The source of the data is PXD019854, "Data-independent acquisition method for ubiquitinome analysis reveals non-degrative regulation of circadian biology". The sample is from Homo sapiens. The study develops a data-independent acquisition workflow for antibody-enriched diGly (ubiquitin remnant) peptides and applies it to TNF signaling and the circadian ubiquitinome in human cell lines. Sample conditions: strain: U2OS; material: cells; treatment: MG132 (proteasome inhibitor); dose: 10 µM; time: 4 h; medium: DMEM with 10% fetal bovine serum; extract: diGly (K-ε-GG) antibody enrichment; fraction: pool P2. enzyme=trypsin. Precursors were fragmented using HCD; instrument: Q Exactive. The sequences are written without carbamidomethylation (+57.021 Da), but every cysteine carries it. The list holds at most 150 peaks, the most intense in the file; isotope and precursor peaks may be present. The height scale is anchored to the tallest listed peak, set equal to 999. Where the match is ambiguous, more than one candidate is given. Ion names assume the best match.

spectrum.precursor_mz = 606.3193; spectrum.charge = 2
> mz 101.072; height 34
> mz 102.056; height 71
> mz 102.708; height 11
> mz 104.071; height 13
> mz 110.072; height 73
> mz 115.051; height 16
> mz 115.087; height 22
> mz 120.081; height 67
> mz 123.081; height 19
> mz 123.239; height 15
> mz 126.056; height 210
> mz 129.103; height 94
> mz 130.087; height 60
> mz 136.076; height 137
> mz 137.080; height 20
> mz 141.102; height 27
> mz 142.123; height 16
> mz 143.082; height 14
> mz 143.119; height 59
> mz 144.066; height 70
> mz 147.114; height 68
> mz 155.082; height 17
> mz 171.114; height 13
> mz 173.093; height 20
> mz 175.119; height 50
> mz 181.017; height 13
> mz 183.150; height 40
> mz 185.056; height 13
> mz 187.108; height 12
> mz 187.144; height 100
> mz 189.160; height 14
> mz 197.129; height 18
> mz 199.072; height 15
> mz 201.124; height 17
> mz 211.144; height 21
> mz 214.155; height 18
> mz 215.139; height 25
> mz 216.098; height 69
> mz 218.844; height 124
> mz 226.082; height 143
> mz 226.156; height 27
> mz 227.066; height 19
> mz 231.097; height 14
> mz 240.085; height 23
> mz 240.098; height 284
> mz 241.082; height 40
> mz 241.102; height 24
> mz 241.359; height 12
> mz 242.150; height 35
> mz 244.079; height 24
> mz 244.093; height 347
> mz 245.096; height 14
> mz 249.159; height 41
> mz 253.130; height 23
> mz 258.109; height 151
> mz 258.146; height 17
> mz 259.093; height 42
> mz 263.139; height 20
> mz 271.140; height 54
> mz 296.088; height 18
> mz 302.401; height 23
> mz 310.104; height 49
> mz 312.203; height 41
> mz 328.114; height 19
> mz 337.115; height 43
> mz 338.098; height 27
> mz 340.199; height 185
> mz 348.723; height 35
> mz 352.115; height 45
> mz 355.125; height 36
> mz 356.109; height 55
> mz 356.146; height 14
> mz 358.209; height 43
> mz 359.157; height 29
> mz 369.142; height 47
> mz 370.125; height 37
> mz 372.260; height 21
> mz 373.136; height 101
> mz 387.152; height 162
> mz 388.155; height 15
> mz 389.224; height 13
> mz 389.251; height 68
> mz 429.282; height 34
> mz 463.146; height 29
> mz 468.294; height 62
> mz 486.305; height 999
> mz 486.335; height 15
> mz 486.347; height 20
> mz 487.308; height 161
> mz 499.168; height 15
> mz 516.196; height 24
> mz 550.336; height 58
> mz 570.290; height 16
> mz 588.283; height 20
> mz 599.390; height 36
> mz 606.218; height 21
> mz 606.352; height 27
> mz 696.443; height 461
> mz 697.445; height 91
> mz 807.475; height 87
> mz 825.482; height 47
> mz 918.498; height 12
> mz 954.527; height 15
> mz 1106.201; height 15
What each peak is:
- 147.114: y1
- 389.251: y2
- 486.305: y3
- 599.390: y4
- 696.443: y5
- 348.723: y5²⁺
- 825.482: y6
- 954.527: y7
- 144.066: b1
- 258.109: b2
- 387.152: b3
- 516.196: b4
- 129.103: y1-H2O
- 130.087: y1-NH3
- 468.294: y3-H2O
- 807.475: y6-H2O
- 240.098: b2-H2O
- 241.082: b2-NH3
- 369.142: b3-H2O
- 370.125: b3-NH3
- 499.168: b4-NH3
- 359.157: a3
- 183.150: internal PL-CO
- 211.144: internal PL
- 216.098: internal NE-CO
- 226.082: internal NE-H2O
- 231.097: internal EE-CO
- 244.093: internal NE
- 259.093: internal EE
- 312.203: internal PK(gg)-CO
- 340.199: internal PK(gg)
- 355.125: internal NEE-H2O
- 356.146: internal EEP
- 373.136: internal NEE
- 550.336: internal PLPK(gg)
- 102.056: immonium E
- 241.102: b2-H2O+i
- 245.096: internal NE+i
- 388.155: b3+i
- 487.308: y3+i
- 697.445: y5+i
Candidates, best first:
1. (ac)-TNEEPLPK(gg)K (firm, 99%)
Mods: acetylation on the N-terminus and a diglycine remnant of ubiquitin on K8
Elemental formula: C52H86N14O19
Monoisotopic mass: 1210.6194 Da
Mass error: +3.9 ppm
Matched intensity: 68%
Bonds covered: 8 of 8
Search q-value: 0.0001
Species: Homo sapiens
Observed mass: 1210.624 Da
Residues whose order the peaks leave open: none